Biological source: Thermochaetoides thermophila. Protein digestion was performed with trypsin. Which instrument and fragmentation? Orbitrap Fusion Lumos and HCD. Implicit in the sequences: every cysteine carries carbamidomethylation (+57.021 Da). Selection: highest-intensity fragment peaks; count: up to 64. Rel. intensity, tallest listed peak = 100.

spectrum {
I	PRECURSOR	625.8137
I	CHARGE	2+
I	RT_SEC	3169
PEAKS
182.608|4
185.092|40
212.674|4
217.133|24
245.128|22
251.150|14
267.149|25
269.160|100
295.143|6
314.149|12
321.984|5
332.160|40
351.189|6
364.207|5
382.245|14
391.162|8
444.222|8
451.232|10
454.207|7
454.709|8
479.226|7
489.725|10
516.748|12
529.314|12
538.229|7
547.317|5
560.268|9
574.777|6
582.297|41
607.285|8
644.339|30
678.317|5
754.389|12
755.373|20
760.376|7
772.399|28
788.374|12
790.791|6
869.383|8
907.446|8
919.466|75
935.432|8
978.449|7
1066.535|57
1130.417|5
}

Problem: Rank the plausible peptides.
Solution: SPFFQDFIHL [0.99]

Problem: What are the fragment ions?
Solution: 185.09 b2, 217.13 int. PF-28, 245.13 int. PF, 251.15 y2-18, 267.15 int. FF-28, 269.16 y2, 295.14 int. FF, 314.15 b3-18, 332.16 b3, 382.25 y3, 391.16 int. FQD, 451.23 y7-18^2, 479.23 b4, 529.31 y4, 538.23 int. FFQD, 560.27 b9^2, 582.30 y9^2, 607.29 b5, 644.34 y5, 754.39 y6-18, 755.37 y6-17, 772.40 y6, 869.38 b7, 919.47 y7, 1066.54 y8

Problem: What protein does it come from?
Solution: Dolichyl-phosphate-mannose--protein mannosyltransferase (CTHT_0008630, G0S039, Chaetomium thermophilum), residues 537 to 546.